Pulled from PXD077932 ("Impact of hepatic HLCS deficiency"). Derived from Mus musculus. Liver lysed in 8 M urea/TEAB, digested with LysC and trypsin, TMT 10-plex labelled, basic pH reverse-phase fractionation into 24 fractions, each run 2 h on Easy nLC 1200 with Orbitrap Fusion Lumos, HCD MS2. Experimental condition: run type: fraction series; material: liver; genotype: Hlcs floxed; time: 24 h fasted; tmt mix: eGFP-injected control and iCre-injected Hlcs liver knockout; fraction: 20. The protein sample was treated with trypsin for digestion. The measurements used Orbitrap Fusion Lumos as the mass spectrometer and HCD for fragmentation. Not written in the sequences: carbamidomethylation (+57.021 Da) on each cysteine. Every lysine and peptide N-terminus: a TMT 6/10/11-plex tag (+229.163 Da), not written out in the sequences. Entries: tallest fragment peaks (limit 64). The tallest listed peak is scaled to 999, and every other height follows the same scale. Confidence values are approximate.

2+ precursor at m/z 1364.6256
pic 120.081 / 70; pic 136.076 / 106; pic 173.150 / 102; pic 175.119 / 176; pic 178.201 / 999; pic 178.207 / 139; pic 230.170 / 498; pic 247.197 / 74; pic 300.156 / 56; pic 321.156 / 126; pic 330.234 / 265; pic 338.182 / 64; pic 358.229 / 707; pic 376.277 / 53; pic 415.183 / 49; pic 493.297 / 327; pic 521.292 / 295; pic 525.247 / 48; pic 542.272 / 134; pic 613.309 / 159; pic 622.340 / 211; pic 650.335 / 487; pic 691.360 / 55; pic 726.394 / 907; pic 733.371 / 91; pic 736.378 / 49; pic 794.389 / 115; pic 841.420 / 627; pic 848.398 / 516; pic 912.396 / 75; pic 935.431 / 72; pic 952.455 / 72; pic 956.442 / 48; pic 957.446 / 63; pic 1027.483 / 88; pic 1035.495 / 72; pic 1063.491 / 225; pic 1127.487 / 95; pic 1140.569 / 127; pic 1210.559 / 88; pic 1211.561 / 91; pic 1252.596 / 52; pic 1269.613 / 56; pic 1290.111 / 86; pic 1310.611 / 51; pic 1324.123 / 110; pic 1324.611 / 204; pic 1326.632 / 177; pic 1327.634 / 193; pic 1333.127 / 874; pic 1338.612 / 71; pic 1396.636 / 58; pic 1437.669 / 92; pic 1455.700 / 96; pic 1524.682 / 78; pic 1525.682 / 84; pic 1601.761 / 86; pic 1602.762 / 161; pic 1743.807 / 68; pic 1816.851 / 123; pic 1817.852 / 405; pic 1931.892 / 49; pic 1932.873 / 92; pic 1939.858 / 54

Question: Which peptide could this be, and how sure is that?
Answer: {"QYEM(+15.99)DSQFQGELADDLAGFYR": "99%"}

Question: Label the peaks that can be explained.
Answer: F immonium at 120.081, Y immonium at 136.076, y1 at 175.119, cleaved tag at 230.170, int. GEL at 300.156, y2-NH3 at 321.156, a1 at 330.234, y2 at 338.182, b1 at 358.229, int. LADD at 415.183, a2 at 493.297, b2 at 521.292, y4-NH3 at 525.247, y4 at 542.272, y5 at 613.309, a3 at 622.340, b3 at 650.335, y6 at 726.394, b4-CH4SO at 733.371, y7 at 841.420, b5-CH4SO at 848.398, b5 at 912.396, b6-CH4SO at 935.431, y8 at 956.442, y17-H2O^2 at 957.446, y9 at 1027.483, b7-CH4SO at 1063.491, b7 at 1127.487, y10 at 1140.569, b8-CH4SO at 1210.559, b8-CH4SO isotope at 1211.561, y11-NH3 at 1252.596, y11 at 1269.613, y12 at 1326.632, y12 isotope at 1327.634, b9-CH4SO at 1338.612, y13-NH3 at 1437.669, b11-CH4SO at 1524.682, b11-CH4SO isotope at 1525.682, y14 at 1601.761, y14 isotope at 1602.762, y16 at 1816.851, y17 at 1931.892